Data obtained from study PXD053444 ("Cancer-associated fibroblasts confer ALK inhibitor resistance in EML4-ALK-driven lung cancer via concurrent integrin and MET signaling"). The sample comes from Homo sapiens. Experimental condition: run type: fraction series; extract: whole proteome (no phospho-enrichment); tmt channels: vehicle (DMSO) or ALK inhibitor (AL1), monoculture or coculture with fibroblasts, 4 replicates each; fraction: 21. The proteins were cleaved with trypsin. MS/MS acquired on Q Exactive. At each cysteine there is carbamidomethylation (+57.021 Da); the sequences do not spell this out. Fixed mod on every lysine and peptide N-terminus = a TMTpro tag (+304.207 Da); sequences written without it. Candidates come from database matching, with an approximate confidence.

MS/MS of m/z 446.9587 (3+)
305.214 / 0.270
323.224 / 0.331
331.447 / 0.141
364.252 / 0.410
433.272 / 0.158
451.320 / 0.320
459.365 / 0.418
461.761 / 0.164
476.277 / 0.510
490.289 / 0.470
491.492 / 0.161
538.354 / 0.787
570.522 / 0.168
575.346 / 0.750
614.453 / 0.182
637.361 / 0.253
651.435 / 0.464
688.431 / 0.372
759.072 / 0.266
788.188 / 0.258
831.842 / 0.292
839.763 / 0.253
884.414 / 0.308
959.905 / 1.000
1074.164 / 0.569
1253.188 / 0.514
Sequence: NGVILSK (confidence 0.98)
Modified residues: only the fixed ones; Explained intensity: 35%; Cleavages seen: 5 of 6; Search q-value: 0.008; Protein: Transgelin (TAGLN, Q01995); Protein positions: 58-64; Taxon: Homo sapiens; Neutral mass: 1337.854 Da; Order not shown by the fragments: N1-G2
Labelled peaks: 305.214 is cleaved tag; 451.320 is y_1; 476.277 is b_2; 538.354 is y_2; 575.346 is b_3; 651.435 is y_3; 688.431 is b_4